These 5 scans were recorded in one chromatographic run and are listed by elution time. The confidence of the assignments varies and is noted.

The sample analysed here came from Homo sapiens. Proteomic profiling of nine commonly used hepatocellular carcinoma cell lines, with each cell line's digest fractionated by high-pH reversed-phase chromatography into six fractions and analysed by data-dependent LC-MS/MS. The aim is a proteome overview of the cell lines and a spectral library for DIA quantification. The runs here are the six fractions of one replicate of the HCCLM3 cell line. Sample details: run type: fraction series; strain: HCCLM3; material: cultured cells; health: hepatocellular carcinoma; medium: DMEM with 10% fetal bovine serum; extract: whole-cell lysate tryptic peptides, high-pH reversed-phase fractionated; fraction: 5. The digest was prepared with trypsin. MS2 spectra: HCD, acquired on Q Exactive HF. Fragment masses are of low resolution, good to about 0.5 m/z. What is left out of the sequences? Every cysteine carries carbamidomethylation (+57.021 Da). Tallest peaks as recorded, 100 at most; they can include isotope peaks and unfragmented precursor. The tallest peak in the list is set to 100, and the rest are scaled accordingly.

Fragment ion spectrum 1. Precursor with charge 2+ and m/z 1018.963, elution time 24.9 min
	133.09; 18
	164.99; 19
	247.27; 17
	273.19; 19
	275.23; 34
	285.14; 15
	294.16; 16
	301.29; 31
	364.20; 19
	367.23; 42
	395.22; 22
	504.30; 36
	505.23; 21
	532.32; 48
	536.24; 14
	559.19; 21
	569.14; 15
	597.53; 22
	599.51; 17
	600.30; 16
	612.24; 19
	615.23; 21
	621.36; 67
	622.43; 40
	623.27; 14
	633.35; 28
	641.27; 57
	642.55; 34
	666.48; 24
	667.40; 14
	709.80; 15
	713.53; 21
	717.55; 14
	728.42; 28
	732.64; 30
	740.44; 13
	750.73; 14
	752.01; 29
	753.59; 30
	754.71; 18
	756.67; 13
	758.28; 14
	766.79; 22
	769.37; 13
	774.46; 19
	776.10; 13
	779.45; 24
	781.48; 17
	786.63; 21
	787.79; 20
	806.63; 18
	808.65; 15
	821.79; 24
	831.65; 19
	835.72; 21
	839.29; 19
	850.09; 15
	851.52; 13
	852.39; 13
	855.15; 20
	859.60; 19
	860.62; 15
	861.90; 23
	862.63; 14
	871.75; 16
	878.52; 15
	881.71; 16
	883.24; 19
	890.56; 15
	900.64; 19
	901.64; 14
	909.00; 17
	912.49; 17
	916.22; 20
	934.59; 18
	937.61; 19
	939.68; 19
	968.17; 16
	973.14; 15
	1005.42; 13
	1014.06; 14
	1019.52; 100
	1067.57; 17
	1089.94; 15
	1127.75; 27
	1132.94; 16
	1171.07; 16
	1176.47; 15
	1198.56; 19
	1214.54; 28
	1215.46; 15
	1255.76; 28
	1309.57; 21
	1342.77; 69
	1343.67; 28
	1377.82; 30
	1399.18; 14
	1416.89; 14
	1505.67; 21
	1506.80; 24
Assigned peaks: -
Peptide call: no peptide assigned

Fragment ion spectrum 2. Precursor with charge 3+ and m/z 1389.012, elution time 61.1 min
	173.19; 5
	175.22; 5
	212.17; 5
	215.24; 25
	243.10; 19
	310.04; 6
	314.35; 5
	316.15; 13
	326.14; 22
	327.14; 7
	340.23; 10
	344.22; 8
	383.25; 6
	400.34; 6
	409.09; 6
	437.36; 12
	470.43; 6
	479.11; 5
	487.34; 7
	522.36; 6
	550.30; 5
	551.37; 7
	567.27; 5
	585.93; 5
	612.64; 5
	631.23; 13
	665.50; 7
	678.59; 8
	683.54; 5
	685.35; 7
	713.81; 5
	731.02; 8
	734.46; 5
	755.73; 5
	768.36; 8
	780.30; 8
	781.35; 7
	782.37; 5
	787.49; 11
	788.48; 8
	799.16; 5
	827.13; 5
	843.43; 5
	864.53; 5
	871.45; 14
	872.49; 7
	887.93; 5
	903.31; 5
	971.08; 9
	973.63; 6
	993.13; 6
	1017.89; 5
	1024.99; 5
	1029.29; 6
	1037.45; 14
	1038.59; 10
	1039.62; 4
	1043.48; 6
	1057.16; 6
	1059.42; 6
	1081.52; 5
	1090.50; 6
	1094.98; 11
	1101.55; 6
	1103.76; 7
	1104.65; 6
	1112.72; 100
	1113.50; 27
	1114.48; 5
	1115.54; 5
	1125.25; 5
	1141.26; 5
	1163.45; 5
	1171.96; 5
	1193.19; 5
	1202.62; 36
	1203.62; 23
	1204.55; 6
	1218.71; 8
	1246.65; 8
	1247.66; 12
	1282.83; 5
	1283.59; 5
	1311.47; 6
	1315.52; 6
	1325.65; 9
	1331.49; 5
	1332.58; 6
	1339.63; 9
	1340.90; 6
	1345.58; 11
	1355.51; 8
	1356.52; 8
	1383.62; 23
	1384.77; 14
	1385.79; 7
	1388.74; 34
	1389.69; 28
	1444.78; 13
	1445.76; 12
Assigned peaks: 175.22 (y1), 215.24 (a2), 243.10 (b2), 316.15 (a3 or y6(2+)), 326.14 (b3-H2O), 344.22 (b3), 383.25 (y3-NH3), 400.34 (y3), 631.23 (y6), 768.36 (b15(2+)), 787.49 (y8), 971.08 (b18(2+)), 973.63 (y9), 1101.55 (y10), 1112.72 (y20(2+)), 1125.25 (b21(2+)), 1202.62 (y11), 1203.62 (y11 M+1), 1325.65 (b13), 1444.78 (y13), 1445.76 (y13 M+1)
Peptide call: ELTVDPTAAGDVRPIMHHPPNQIDDLETQWGVGSSPQR as its M+1 isotope
Probability: 90%
Modifications: none

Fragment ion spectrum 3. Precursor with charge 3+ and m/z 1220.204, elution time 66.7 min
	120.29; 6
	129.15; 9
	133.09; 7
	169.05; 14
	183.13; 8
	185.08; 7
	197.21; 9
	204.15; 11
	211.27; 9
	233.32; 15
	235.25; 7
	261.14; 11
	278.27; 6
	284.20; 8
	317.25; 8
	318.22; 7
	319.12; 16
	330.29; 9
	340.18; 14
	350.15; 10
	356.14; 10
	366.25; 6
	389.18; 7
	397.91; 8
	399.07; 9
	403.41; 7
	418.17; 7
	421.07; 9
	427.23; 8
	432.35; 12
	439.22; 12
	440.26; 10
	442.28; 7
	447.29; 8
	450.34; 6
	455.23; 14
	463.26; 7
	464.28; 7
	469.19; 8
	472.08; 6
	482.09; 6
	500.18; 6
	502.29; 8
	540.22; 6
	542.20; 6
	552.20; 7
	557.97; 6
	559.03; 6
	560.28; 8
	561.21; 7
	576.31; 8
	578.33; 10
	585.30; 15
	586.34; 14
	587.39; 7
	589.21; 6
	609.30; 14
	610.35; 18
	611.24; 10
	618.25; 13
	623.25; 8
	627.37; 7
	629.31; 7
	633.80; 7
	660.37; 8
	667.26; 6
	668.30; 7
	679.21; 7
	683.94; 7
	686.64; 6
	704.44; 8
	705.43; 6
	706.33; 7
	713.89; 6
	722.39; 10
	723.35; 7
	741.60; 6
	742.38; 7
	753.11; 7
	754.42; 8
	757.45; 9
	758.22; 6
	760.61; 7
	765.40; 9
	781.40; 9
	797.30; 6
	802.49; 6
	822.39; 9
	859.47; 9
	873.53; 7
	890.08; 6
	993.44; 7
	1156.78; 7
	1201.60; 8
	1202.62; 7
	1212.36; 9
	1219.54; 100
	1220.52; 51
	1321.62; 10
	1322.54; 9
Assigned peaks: 204.15 (y2), 261.14 (b2), 319.12 (y3), 432.35 (y4), 618.25 (y5), 781.40 (y6), 1212.36 (y21(2+)), 1321.62 (y10), 1322.54 (y10 M+1)
Peptide call: FLCSSPLEAETPPNGPDCGYGSFHQQYWLDGK as its M+1 isotope
Probability: 75%
Other possibilities: FLCSSPLEAETPPN[Deamidated]GPDCGYGSFHQQYWLDGK, 15%

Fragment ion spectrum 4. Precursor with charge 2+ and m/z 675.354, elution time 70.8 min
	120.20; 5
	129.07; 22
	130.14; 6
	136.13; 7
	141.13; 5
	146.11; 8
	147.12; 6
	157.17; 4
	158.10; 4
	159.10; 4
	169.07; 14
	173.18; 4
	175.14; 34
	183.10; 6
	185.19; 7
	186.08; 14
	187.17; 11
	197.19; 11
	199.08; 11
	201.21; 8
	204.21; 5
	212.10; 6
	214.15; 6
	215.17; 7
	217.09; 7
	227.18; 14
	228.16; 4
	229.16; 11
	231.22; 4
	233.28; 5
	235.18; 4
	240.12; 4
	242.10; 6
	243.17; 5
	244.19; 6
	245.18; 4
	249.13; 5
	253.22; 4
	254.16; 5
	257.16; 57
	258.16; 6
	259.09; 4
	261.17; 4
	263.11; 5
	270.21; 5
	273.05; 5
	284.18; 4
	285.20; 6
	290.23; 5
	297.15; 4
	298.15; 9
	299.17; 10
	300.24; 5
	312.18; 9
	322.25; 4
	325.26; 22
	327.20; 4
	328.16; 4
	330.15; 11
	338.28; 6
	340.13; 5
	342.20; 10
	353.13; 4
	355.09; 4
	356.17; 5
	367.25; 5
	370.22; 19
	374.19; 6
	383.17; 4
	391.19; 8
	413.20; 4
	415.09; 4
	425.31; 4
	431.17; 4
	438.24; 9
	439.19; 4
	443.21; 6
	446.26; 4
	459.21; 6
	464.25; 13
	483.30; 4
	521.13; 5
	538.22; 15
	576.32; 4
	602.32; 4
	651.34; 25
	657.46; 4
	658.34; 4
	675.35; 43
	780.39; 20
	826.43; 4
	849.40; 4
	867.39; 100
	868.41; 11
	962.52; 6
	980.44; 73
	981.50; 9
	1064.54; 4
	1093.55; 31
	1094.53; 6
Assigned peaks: 129.07 (b2), 158.10 (y1-NH3), 175.14 (y1), 229.16 (a3), 240.12 (b3-NH3), 257.16 (b3), 290.23 (y2), 342.20 (a4), 353.13 (b4-NH3), 370.22 (b4), 374.19 (y3-NH3), 391.19 (y3), 483.30 (b5), 538.22 (y4), 651.34 (y5), 780.39 (y6), 849.40 (y7-H2O), 867.39 (y7), 868.41 (y7 M+1), 962.52 (y8-H2O), 980.44 (y8), 981.50 (y8 M+1), 1093.55 (y9), 1094.53 (y9 M+1)
Peptide call: AGQLLSELFTN[Deamidated]R
Probability: 80%
Other possibilities: AGQLISELFTN[Deamidated]R, 20%

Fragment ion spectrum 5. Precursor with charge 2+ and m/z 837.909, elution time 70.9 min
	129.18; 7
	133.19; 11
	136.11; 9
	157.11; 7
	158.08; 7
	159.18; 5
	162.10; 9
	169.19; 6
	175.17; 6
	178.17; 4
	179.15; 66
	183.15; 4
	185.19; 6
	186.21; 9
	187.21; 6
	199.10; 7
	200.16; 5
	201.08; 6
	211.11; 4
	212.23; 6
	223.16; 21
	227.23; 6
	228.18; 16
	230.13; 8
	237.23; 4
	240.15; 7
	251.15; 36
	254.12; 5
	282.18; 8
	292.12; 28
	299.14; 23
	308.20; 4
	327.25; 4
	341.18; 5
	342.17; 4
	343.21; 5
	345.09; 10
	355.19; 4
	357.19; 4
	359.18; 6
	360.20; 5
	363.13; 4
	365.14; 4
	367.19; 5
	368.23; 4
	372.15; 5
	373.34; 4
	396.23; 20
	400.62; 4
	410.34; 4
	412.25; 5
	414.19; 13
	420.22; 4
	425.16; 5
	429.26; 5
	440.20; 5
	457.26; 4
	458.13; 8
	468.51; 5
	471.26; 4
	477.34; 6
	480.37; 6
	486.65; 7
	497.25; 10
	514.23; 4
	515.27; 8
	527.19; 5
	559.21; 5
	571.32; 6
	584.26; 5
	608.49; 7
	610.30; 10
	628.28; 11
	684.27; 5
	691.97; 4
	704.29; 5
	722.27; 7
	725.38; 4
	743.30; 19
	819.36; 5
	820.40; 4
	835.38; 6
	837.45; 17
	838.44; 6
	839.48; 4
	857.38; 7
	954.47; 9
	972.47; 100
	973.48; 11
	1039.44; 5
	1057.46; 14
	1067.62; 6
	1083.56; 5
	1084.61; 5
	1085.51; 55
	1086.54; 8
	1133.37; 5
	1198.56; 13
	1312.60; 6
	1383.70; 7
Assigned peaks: 136.11 (imm(Y)), 179.15 (y1), 223.16 (a2), 251.15 (b2), 292.12 (y2), 345.09 (y3-H2O), 363.13 (y3), 396.23 (b3-H2O), 414.19 (b3), 477.34 (y4), 497.25 (b4-H2O), 515.27 (b4), 610.30 (b5-H2O), 628.28 (b5), 725.38 (b6-H2O), 743.30 (b6), 954.47 (b9-H2O), 972.47 (b9), 973.48 (b9 M+1), 1085.51 (b10), 1086.54 (b10 M+1), 1198.56 (b11), 1312.60 (b12), 1383.70 (b13)
Peptide call: HLYTLDGGDIINALC
Probability: 99%
Modifications: only the fixed ones